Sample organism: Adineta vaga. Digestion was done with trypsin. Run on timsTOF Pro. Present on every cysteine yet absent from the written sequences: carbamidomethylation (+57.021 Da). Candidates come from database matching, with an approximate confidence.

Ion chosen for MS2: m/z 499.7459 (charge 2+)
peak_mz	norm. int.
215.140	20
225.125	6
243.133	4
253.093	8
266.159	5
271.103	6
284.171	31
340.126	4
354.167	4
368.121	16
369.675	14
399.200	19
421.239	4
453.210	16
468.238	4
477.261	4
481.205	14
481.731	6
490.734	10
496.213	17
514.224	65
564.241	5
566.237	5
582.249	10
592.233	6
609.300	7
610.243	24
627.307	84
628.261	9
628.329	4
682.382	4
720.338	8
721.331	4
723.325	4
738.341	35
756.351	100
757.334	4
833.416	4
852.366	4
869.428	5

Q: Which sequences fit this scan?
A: ELEIDDHK
Chance of being right: 99%

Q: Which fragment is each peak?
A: 284.171 -> y2 | 399.200 -> y3 | 514.224 -> y4 | 627.307 -> y5 | 756.351 -> y6 | 869.428 -> y7 | 243.133 -> b2 | 852.366 -> b7 | 266.159 -> y2-H2O | 496.213 -> y4-H2O | 609.300 -> y5-H2O | 738.341 -> y6-H2O | 369.675 -> y6-H2O²⁺ | 225.125 -> b2-H2O | 354.167 -> b3-H2O | 215.140 -> a2 | 490.734 -> precursor-H2O²⁺ | 253.093 -> internal-DH | 368.121 -> internal-DDH | 481.205 -> internal-IDDH

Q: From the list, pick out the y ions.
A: y2, y3, y4, y5, y6 and y7.